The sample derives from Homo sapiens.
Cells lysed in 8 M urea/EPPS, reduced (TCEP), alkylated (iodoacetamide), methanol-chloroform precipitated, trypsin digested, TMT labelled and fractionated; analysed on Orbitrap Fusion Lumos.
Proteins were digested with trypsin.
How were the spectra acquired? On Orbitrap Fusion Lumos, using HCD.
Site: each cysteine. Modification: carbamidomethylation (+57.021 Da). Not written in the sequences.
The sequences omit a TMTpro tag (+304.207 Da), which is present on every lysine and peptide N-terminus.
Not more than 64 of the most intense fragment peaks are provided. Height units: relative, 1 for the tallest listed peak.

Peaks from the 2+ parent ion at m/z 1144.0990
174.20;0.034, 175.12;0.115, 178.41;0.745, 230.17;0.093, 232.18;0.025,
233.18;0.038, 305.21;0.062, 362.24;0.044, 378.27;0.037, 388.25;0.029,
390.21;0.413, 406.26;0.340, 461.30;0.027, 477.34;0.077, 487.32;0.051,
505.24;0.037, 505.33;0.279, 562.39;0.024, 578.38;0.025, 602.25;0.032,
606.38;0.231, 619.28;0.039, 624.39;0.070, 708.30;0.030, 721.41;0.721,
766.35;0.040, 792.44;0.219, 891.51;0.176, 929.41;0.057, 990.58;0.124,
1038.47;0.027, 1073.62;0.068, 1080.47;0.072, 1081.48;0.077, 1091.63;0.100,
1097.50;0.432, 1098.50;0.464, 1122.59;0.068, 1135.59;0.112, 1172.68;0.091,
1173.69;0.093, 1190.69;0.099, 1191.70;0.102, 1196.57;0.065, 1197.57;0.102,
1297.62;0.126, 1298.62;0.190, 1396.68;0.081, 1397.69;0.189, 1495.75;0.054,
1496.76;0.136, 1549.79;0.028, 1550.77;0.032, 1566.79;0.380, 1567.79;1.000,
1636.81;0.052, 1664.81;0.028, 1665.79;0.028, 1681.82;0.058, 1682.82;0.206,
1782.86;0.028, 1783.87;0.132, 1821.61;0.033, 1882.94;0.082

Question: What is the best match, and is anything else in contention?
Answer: TVTN[Deamidated]AVVTVPAYFNDSQR
Posterior probability: 99%
Competing matches: n/a

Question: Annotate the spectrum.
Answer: 175.12 -> y1 | 390.21 -> y3 | 505.24 -> y4 | 619.28 -> y5 | 766.35 -> y6 | 929.41 -> y7 | 1097.50 -> y9 | 1196.57 -> y10 | 1297.62 -> y11 | 1396.68 -> y12 | 1495.75 -> y13 | 1566.79 -> y14 | 1681.82 -> y15 | 1782.86 -> y16 | 406.26 -> b1 | 505.33 -> b2 | 606.38 -> b3 | 721.41 -> b4 | 792.44 -> b5 | 891.51 -> b6 | 990.58 -> b7 | 1091.63 -> b8 | 1190.69 -> b9 | 602.25 -> y5-NH3 | 1080.47 -> y9-NH3 | 487.32 -> b2-H2O | 1073.62 -> b8-H2O | 1172.68 -> b9-H2O | 378.27 -> a1 | 477.34 -> a2 | 578.38 -> a3 | 1135.59 -> p-NH3++ | 708.30 -> internal PAYFND | 305.21 -> intact tag | 1081.48 -> y9-NH3 isotope | 1098.50 -> y9 isotope | 1173.69 -> b9-H2O isotope | 1191.70 -> b9 isotope | 1298.62 -> y11 isotope

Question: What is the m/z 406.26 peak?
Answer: The signal at m/z 406.26 is annotated b1: the first residue (T), charge 1+.

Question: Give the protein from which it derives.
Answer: Heat shock cognate 71 kDa protein (HSPA8, P11142), residues 138 to 155.